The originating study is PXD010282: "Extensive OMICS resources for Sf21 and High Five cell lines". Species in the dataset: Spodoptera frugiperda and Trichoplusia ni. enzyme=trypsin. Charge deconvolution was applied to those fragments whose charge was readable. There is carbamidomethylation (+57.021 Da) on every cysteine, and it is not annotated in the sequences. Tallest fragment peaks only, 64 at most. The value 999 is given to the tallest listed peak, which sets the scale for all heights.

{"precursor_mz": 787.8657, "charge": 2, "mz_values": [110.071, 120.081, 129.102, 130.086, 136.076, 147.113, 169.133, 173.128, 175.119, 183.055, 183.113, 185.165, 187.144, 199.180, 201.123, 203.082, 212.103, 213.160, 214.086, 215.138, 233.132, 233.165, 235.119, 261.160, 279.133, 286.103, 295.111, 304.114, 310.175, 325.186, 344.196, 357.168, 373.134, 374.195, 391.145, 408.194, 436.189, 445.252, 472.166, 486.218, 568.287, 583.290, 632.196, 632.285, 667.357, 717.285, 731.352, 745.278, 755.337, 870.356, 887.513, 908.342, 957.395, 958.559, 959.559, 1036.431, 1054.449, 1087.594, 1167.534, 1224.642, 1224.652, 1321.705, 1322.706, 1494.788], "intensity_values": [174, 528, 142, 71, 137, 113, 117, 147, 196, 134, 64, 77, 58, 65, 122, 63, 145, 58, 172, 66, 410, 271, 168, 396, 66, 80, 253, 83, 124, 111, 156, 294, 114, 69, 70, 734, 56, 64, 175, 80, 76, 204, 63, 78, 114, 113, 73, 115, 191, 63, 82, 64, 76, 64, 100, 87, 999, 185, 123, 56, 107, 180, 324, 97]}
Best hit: IFM[Oxidation]IPSDGDCLYK
Match probability: 0.99
Mods: oxidation on M3 | Monoisotopic mass: 1573.7157 Da | Matched intensity: 48% | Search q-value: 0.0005 | Measured neutral mass: 1573.717 Da | Order not fixed by the main ion series: I1-F2, S6-D7, G8-D9, C10-L11
Peak identities: 147.113: y1, 310.175: y2, 583.290: y4, 755.337: y6, 957.395: y8, 1054.449: y9, 1167.534: y10, 261.160: b2, 408.194: b3, 129.102: y1-H2O, 130.086: y1-NH3, 1036.431: y9-H2O, 344.196: b3-CH4SO, 233.165: a2, 295.111: internal-FM[Oxidation], 472.166: internal-PSDGD, 632.196: internal-PSDGDC, 120.081: immonium F, 136.076: immonium Y